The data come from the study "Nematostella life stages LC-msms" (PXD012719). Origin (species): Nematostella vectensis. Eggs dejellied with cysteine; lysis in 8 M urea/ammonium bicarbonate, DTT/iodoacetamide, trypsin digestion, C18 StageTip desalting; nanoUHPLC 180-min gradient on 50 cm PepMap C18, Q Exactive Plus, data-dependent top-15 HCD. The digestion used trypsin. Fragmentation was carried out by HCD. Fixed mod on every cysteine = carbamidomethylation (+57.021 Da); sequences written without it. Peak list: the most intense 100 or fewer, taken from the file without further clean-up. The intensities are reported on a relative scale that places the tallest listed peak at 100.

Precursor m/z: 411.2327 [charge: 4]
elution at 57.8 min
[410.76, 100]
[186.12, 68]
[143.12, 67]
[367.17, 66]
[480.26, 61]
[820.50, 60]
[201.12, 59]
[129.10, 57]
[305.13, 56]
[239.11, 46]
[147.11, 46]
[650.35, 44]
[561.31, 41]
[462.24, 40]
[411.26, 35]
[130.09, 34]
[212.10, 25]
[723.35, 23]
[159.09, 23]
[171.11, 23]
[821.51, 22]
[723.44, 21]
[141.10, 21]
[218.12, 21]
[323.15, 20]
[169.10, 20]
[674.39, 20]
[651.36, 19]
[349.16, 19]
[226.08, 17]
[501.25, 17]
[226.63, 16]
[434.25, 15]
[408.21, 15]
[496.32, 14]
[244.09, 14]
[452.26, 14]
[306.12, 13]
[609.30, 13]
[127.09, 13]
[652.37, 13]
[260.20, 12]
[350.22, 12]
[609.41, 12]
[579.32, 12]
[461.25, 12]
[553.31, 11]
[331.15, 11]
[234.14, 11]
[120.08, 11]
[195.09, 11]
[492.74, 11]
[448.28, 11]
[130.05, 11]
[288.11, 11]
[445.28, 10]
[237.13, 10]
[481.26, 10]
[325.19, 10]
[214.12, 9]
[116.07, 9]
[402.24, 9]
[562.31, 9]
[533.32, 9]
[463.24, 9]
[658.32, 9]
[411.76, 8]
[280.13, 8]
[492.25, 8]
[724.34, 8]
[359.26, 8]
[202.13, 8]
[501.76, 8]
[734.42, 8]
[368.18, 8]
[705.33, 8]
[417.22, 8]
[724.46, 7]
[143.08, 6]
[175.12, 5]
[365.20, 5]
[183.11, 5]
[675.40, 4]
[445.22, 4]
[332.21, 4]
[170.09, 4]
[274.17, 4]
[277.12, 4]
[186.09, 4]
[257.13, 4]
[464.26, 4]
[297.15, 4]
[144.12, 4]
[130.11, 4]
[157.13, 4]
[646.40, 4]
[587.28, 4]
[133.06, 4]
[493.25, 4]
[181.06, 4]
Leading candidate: HTQIENVPNLHVIK (99%)
Modified residues: none
Formula: C73H120N22O21
Precursor error: +1.1 ppm
Share of listed intensity explained: 39%
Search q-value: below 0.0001
Protein: Plectin/eS10 N-terminal domain-containing protein (NEMVEDRAFT_v1g239161, A7RLM9)
Location: 32-45
Organism: Nematostella vectensis
Precursor neutral mass: 1640.902 Da
Ion assignments: 147.11 (y(1) +K), 260.20 (y(2) +I), 359.26 (y(3) +V), 496.32 (y(4) +H), 609.41 (y(5) +L), 820.50 (y(7) +PN), 274.17 (y(7)³⁺), 239.11 (b(2) +HT), 367.17 (b(3) +Q), 480.26 (b(4) +I), 609.30 (b(5) +E), 723.35 (b(6) +N), 129.10 (y(1)-H2O), 130.09 (y(1)-NH3), 402.24 (y(7)-NH3²⁺), 349.16 (b(3)-H2O), 462.24 (b(4)-H2O), 705.33 (b(6)-H2O), 452.26 (a(4)), 325.19 (internal PNL), 350.22 (internal LHV), 464.26 (internal NLHV), 561.31 (internal PNLHV), 674.39 (internal PNLHVI), 130.11 (y(1)-H2O isotope), 368.18 (b(3) isotope), 481.26 (b(4) isotope), 562.31 (internal PNLHV isotope), 821.51 (y(7) isotope)